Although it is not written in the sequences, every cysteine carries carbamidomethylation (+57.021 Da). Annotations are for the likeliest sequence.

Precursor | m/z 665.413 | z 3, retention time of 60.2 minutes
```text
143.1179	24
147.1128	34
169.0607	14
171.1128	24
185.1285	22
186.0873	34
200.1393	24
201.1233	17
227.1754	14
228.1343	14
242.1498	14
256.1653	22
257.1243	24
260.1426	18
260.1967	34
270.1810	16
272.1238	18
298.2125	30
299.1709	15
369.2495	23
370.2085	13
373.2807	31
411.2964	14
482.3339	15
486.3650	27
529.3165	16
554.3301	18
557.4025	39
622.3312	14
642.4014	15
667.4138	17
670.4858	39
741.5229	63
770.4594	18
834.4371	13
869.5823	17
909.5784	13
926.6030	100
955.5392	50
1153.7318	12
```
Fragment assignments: y(1) 147.1128 | y(2) 260.1967 | y(3) 373.2807 | y(4) 486.3650 | y(5) 557.4025 | y(6) 670.4858 | y(7) 741.5229 | y(8) 869.5823 | y(9) 926.6030 | y(12) 1153.7318 | b(2) 260.1426 | b(5) 529.3165 | b(6) 642.4014 | b(8) 770.4594 | b(11) 955.5392 | y(9)-NH3 909.5784 | int. VA-CO 143.1179 | int. VA 171.1128 | int. AL 185.1285 | int. GQ 186.0873 | int. LL 227.1754 | int. GGI 228.1343 | int. IGA 242.1498 | int. ALA 256.1653 | int. GQA 257.1243 | int. VAV 270.1810 | int. LAL 298.2125 | int. IGQ 299.1709 | int. ALAL 369.2495 | int. IGQA 370.2085 | int. LALL 411.2964
Top hit: MKVAVIGAAGGIGQALALLLK
Confidence: high
Molecular formula: C91H164N24O23S | Theoretical neutral mass: 1993.2122 Da | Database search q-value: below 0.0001 | Source protein: Malate dehydrogenase (mdh, B6EL39) | Protein positions: 1-21 | Taxon: Aliivibrio salmonicida | Precursor neutral mass: 1993.217 Da | Residues whose order the peaks leave open: M1-K2, V3-V5, G7-A8

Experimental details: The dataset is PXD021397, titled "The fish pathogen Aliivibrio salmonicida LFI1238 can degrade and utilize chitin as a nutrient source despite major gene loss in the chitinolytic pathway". Sample origin: Aliivibrio salmonicida LFI1238. The sample: strain: LFI1238; medium: minimal medium with 1% beta-chitin as sole carbon source; time: mid-exponential phase. Protein cleavage by trypsin. Instrument: Q Exactive; fragmentation: HCD.